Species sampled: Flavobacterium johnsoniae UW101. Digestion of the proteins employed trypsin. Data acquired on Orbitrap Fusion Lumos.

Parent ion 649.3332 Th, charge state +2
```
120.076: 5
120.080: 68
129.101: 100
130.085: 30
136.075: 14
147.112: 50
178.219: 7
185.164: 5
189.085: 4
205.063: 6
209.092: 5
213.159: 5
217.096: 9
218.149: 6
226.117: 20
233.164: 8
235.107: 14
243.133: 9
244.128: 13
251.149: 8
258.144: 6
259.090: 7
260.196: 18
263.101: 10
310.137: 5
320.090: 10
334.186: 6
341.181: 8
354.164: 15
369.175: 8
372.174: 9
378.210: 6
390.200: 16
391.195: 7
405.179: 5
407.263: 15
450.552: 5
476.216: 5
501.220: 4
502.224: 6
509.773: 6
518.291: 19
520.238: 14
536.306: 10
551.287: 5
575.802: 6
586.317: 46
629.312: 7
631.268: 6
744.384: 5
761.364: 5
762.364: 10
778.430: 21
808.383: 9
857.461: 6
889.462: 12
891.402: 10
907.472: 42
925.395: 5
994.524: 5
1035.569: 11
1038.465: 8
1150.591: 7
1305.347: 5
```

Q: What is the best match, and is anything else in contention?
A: FDKEEIEFIK - 0.99

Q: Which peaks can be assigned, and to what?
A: 147.112 [y1] | 260.196 [y2] | 407.263 [y3] | 536.306 [y4] | 778.430 [y6] | 907.472 [y7] | 1035.569 [y8] | 518.291 [y8++] | 1150.591 [y9] | 575.802 [y9++] | 263.101 [b2] | 391.195 [b3] | 520.238 [b4] | 762.364 [b6] | 891.402 [b7] | 1038.465 [b8] | 129.101 [y1-H2O] | 130.085 [y1-NH3] | 889.462 [y7-H2O] | 509.773 [y8-NH3++] | 502.224 [b4-H2O] | 631.268 [b5-H2O] | 235.107 [a2] | 243.133 [int. EI] | 244.128 [int. DK] | 258.144 [int. KE] | 259.090 [int. EE] | 354.164 [int. EEI-H2O] | 372.174 [int. EEI] | 390.200 [int. IEF] | 501.220 [int. EEIE] | 120.080 [imm F]

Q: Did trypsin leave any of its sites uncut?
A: Yes, 1: after K3.

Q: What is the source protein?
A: Candidate alpha-glycosyltransferase Glycosyltransferase family 4 (Fjoh_2513, A5FGX5), residues 242 to 251.